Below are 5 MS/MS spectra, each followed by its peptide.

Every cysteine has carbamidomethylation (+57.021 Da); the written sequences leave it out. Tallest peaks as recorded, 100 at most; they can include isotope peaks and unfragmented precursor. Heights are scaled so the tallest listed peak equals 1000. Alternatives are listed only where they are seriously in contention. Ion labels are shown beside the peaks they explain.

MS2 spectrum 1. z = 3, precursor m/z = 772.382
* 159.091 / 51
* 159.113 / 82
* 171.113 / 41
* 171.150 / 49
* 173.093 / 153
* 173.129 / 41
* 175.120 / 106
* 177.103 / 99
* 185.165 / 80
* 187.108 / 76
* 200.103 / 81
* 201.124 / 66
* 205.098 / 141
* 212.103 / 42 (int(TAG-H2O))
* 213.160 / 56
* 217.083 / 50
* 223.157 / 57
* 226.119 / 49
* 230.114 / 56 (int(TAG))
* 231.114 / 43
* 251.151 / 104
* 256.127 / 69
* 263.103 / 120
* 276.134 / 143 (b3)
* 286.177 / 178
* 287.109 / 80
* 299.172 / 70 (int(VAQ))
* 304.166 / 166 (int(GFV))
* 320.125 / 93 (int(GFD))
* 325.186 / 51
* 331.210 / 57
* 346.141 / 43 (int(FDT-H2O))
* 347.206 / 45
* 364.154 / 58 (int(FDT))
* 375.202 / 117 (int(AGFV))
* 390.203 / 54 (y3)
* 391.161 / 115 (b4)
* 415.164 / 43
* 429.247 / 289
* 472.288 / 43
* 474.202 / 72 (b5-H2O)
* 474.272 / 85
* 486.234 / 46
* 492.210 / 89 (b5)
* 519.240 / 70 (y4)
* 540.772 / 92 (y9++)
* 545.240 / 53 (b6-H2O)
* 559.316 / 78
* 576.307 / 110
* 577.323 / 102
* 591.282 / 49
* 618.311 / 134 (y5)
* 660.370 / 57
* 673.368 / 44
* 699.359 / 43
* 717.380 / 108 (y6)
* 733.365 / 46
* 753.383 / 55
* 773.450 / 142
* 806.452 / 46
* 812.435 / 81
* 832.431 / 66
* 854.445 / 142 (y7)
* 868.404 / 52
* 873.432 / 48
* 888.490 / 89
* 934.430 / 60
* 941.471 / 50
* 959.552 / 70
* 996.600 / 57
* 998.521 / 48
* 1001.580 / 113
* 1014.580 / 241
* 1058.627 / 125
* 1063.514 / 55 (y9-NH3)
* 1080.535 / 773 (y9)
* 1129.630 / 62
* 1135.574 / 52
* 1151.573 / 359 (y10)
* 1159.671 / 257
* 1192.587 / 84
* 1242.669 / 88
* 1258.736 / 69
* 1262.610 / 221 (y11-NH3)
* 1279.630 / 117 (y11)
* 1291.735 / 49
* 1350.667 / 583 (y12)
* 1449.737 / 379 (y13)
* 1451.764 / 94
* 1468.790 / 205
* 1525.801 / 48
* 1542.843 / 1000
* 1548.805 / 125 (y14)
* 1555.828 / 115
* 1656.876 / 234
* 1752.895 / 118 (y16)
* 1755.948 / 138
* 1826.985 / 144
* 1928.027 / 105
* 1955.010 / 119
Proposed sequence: AGFDTAGFVVAQAPEHVVENEK (0.99)
Calculated monoisotopic mass: 2314.1230 Da
Explained intensity: 38%
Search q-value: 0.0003
Observed mass: 2314.124 Da
Order not shown by the fragments: A1-F3, G7-F8, P14-E15, N20-K22

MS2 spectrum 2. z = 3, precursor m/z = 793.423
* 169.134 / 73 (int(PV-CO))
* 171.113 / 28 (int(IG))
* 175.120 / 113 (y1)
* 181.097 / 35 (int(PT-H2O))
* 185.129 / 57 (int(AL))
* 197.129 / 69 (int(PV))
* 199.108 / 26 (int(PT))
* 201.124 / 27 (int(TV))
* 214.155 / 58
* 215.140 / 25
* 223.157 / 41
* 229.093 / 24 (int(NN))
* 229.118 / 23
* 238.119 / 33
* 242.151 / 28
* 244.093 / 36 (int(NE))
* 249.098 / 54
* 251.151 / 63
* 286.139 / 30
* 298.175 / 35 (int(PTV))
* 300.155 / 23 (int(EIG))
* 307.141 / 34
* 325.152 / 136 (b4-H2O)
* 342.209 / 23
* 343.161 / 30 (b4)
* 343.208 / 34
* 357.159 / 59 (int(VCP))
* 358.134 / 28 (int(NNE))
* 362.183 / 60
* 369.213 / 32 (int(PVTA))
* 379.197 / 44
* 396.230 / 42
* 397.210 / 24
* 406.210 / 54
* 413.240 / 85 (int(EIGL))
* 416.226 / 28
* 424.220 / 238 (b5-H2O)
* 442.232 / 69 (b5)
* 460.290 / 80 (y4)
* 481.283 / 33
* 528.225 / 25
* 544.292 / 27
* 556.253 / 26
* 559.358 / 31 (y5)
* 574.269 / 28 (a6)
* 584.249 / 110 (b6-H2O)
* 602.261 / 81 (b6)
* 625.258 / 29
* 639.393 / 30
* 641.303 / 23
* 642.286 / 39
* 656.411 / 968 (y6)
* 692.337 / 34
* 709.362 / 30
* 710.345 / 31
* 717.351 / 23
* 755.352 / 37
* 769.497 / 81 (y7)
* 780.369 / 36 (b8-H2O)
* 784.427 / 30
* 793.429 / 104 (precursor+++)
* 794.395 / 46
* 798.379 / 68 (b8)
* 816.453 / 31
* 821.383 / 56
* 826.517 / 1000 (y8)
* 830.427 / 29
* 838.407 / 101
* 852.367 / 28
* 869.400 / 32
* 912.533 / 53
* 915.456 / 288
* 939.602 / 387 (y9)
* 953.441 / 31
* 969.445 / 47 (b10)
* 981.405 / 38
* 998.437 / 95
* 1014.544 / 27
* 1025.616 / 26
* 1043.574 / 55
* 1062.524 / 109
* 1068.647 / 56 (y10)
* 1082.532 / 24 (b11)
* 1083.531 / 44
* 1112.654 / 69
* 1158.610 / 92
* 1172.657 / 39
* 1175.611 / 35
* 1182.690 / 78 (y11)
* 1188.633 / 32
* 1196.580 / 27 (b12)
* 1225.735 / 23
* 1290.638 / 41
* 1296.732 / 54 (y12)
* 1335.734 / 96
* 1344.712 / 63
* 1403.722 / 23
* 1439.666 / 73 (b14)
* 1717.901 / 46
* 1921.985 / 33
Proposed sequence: SGPTVCPVGNLNNEIGLPVTALR (0.99)
Calculated monoisotopic mass: 2377.2424 Da
Explained intensity: 62%
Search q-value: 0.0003
Observed mass: 2377.247 Da
Order not shown by the fragments: S1-T4, P7-V8, G9-N10, T20-L22

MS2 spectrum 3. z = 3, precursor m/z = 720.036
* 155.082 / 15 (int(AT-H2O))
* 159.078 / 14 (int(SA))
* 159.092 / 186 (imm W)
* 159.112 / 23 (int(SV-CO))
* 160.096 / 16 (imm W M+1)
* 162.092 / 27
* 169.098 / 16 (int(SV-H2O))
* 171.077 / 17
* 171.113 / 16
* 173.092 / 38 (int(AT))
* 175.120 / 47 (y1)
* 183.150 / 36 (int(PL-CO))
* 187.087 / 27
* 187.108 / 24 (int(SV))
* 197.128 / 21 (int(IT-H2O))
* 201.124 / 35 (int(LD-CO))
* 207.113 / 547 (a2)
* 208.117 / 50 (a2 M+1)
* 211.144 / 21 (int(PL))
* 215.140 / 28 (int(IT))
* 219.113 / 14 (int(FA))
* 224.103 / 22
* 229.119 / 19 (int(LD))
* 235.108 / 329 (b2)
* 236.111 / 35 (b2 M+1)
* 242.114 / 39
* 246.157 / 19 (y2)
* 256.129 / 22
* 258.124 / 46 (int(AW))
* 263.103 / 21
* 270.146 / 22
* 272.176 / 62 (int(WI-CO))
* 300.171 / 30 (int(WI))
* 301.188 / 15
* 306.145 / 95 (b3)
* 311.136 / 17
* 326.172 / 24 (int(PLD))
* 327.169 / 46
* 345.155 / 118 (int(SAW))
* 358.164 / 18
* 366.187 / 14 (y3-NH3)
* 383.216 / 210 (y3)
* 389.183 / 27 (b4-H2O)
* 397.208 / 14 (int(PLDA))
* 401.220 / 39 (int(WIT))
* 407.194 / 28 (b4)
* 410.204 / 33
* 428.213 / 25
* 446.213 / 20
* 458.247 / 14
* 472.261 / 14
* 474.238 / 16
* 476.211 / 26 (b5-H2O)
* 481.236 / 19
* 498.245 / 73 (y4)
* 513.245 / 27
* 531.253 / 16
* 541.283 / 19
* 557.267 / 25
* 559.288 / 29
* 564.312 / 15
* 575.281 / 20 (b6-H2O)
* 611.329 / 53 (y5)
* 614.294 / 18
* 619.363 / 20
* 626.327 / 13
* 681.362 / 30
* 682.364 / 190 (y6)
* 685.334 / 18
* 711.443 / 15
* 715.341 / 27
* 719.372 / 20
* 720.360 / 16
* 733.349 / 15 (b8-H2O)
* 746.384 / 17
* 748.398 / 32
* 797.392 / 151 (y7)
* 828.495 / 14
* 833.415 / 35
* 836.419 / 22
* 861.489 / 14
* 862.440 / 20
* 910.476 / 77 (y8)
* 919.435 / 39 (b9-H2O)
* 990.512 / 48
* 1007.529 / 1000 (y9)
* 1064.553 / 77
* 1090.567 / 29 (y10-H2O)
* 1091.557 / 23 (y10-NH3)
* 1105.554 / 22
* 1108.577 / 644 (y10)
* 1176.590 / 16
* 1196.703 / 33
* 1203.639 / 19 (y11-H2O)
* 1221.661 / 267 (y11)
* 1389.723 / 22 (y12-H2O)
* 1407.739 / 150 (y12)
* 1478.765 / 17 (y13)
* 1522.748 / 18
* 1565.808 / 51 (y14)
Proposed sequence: SFATSVSAWITPLDALDHAR (0.99)
Calculated monoisotopic mass: 2157.0855 Da
Explained intensity: 82%
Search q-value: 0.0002
Observed mass: 2157.086 Da
Order not shown by the fragments: S1-F2, S5-V6

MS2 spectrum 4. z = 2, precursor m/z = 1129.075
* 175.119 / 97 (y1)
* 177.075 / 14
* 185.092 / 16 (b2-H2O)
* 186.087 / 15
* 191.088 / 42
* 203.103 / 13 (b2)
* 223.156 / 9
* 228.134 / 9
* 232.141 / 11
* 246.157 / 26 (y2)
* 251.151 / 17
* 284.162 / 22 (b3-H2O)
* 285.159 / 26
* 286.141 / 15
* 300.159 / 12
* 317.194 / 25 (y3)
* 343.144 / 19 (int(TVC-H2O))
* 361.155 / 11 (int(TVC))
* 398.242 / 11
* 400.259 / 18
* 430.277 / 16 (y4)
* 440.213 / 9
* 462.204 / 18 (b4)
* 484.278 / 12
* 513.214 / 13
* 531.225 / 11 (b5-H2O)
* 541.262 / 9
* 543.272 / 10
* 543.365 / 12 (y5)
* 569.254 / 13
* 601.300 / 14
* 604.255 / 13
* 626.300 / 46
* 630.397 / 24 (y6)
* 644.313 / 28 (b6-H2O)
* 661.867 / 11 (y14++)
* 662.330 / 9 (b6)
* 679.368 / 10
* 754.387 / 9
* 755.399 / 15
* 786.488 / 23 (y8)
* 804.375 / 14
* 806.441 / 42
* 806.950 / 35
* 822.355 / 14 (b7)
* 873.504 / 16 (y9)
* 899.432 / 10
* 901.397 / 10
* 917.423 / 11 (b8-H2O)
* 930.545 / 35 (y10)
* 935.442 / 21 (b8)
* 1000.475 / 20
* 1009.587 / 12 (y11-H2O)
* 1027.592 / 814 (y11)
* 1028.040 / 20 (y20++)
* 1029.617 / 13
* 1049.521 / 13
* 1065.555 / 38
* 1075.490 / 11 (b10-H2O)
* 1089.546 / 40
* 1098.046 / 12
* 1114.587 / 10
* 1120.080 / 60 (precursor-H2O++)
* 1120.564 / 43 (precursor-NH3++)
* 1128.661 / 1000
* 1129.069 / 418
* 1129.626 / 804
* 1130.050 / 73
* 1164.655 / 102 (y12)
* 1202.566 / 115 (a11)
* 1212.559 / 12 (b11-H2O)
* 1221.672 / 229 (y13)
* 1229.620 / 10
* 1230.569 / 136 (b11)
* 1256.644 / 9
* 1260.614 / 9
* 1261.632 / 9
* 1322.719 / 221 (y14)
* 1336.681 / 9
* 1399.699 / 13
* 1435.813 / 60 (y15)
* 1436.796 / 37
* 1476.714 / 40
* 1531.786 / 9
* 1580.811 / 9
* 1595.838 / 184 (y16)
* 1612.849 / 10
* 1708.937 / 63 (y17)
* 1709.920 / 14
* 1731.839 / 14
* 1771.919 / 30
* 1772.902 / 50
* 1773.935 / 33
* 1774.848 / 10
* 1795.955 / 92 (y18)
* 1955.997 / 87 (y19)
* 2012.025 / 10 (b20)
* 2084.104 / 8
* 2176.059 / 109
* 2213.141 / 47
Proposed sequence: TTVCSLCLTGHPGSGVSLLAAR (0.99)
Calculated monoisotopic mass: 2256.1355 Da
Explained intensity: 45%
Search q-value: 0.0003
Observed mass: 2256.135 Da
Order not shown by the fragments: G15-V16

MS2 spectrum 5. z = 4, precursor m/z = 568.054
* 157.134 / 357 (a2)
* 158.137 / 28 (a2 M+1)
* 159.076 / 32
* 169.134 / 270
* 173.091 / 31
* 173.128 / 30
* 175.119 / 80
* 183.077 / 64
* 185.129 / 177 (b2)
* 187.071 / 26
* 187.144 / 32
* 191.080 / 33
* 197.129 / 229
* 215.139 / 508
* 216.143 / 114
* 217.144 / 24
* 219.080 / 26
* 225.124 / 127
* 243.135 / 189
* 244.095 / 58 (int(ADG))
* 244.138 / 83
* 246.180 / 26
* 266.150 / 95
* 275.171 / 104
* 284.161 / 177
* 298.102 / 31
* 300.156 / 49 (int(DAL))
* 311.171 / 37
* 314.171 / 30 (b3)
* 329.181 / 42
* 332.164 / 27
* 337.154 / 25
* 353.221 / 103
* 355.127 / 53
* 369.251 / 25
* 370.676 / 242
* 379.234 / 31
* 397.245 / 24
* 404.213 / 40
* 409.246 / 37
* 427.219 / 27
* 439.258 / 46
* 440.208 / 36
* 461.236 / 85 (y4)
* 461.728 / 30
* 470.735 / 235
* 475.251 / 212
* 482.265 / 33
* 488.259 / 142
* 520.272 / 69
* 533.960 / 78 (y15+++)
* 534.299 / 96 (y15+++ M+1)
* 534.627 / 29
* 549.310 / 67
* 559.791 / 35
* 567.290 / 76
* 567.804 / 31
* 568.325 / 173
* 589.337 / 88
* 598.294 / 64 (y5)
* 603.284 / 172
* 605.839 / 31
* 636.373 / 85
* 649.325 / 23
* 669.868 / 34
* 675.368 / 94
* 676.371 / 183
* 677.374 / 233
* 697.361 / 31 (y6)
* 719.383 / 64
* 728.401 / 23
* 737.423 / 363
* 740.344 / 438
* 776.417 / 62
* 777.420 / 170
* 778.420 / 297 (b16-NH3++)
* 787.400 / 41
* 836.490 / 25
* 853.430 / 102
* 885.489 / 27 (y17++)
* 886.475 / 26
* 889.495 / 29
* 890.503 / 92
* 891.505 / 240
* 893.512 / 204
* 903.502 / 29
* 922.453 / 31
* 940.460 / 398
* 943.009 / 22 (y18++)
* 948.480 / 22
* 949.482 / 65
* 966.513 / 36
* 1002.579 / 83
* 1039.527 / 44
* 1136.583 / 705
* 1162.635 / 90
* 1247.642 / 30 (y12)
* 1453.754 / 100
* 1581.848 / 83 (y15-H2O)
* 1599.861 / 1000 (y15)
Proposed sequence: ALEADGIPVRPGPDALVHAQDK (0.90)
Calculated monoisotopic mass: 2268.1862 Da
Explained intensity: 22%
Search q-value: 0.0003
Observed mass: 2268.187 Da
Order not shown by the fragments: A1-L2, G6-I7, P8-R10, P11-L16, A19-K22

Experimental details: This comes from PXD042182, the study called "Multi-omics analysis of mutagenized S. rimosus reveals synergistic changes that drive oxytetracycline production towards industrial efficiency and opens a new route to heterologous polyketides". The analysed material came from Streptomyces rimosus subsp. rimosus. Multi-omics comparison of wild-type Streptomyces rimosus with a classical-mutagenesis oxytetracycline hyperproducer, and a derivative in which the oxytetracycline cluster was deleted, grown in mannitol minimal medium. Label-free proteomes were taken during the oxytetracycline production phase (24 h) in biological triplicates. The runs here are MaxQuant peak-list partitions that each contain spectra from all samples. The digestion used trypsin. The data come from Q Exactive HF. These are deconvoluted peaks, so an ion of higher charge, the precursor included, can appear at its 1+ m/z.